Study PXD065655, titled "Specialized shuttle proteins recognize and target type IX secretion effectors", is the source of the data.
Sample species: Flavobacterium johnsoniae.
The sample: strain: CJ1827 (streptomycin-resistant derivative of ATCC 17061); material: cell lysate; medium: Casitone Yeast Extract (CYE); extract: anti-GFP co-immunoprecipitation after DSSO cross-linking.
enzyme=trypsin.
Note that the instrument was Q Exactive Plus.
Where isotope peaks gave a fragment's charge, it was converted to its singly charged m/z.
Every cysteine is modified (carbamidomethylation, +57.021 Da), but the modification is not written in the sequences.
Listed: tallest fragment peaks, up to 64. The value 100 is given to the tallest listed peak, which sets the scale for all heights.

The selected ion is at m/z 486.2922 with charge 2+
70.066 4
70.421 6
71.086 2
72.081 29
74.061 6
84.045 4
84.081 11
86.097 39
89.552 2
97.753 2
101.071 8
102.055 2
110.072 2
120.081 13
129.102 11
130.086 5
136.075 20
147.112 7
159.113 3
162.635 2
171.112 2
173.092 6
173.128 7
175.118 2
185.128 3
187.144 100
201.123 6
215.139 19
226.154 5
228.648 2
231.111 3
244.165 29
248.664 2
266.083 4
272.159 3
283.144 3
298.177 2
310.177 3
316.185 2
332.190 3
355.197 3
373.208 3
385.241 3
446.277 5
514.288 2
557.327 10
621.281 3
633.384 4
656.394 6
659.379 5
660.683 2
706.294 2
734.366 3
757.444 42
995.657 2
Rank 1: TITVALEPK [0.50]; TLTVALEPK [0.50]
I/L variants: identical fragment masses.
Assigned peaks (top candidate):
a2 187.144
y7 757.444
imm L/I 86.097
y2 244.165
imm V 72.081
b2 215.139
y1-H2O 129.102
imm K-NH3 84.081
y5 557.327
TV-CO internal 173.128
y1 147.112
a1 74.061
TV internal 201.123
y6 656.394
y1-NH3 130.086
y2-H2O 226.154
imm E-H2O 84.045
imm P 70.066
ITVA internal 385.241
y3 373.208
TVA internal 272.159
AL internal 185.128
y3-H2O 355.197
b3-H2O 298.177
VA internal 171.112
b3 316.185
imm E 102.055